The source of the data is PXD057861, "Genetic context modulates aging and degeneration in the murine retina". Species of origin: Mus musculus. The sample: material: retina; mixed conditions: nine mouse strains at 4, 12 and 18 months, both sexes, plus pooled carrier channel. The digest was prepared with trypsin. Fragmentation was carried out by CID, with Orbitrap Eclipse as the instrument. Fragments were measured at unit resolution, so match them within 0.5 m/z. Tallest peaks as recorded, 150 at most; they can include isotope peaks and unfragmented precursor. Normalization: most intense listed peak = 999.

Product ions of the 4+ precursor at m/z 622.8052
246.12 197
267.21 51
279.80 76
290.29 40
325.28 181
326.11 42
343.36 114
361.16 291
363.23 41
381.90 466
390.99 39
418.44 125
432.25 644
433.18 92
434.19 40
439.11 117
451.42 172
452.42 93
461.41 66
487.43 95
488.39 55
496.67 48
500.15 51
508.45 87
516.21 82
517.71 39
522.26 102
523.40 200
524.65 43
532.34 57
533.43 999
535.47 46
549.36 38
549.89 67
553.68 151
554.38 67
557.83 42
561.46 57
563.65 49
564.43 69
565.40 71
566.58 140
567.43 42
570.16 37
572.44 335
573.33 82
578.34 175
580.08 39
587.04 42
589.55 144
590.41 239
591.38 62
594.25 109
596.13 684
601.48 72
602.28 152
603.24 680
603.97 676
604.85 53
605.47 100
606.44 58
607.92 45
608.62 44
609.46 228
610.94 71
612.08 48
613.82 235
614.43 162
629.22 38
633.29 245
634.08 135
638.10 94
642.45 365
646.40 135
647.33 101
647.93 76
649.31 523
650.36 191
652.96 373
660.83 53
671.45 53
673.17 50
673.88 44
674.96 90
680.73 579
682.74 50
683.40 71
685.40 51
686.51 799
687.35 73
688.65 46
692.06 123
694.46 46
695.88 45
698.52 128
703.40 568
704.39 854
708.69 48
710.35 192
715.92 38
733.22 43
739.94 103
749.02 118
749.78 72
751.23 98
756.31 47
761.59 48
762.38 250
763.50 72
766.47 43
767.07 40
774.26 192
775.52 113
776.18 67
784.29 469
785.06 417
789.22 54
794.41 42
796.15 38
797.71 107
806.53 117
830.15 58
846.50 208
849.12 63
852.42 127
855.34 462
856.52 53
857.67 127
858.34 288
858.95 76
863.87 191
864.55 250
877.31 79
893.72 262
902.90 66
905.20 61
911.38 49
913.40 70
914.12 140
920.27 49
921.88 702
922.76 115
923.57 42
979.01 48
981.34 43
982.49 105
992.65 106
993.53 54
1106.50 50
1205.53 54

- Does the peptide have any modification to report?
  Yep: a TMTpro tag on the N-terminus, carbamidomethylation on C2 and carbamidomethylation on C9.

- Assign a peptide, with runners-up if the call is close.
  [TMTpro]-IC[Carbamidomethyl]ALDDNVC[Carbamidomethyl]MAFAGLTADAR, 0.99

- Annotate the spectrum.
  246.12  y2
361.16  y3
418.44  b1
432.25  y4
433.18  y4 13C
533.43  y5
578.34  b2
642.45  y12^2+
646.40  y6
649.31  b3
650.36  b3 13C
692.06  y13^2+
703.40  y7
739.94  b10-H2O^2+ or y14-H2O^2+
749.02  y14^2+ or b10^2+
762.38  b4
763.50  b4 13C
774.26  y8
775.52  b11-H2O^2+
784.29  b11^2+
806.53  y15^2+
863.87  y16^2+
893.72  b13^2+
921.88  b14^2+
992.65  y10 or b6
1205.53  b8

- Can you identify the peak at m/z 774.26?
  That peak, m/z 774.26, is y8: the last 8 residues (AGLTADAR), charge 1+.

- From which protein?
  Proteasome subunit alpha type-7 (Psma7, Q9Z2U0), residues 62 to 81.